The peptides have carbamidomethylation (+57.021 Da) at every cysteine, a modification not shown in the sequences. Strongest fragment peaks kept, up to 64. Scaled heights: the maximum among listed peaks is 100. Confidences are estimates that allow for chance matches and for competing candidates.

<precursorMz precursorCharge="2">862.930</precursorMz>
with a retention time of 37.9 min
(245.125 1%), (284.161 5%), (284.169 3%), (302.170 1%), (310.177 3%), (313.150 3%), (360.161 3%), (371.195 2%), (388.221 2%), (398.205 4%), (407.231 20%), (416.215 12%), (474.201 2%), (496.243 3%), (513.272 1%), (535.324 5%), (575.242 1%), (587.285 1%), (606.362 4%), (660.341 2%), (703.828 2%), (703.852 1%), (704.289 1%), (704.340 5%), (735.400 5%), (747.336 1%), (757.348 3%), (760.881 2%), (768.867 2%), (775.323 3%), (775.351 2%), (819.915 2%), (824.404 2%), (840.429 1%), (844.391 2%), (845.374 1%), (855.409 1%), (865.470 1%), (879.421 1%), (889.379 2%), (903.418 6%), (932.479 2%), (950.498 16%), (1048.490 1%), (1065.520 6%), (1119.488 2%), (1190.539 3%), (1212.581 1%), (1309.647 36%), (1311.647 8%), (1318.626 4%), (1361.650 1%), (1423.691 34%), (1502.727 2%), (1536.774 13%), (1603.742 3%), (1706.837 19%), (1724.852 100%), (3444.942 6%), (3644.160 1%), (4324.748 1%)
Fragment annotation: 284.161 b(3)-H2O; 302.170 b(3); 310.177 y(2); 388.221 a(4); 398.205 b(4)-H2O; 407.231 y(3); 416.215 b(4); 474.201 internal NPFD; 496.243 b(5)-NH3; 513.272 b(5); 535.324 y(4); 606.362 y(5); 660.341 b(6); 703.828 y(12)-NH3^2+; 704.289 internal PFDSQE; 735.400 y(6); 757.348 b(7)-H2O; 844.391 b(8)-H2O; 845.374 b(8)-NH3; 932.479 y(8)-H2O; 950.498 y(8); 1048.490 y(9)-NH3; 1065.520 y(9); 1119.488 b(10); 1190.539 b(11); 1212.581 y(10); 1309.647 y(11); 1318.626 b(12); 1423.691 y(12); 1536.774 y(13); 1724.852 p
ID: STINPFDSQEAKPYK
Posterior probability: 99%
PTMs: none
Chemical formula: C77H117N19O26
Explained intensity: 77%
Backbone bonds with an ion: 11 of 14
Order taken from the database: S1-T2, S8-Q9, Y14-K15

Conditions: The sample is from Adineta vaga. Proteolytic enzyme: trypsin. For these measurements the instrument was timsTOF Pro.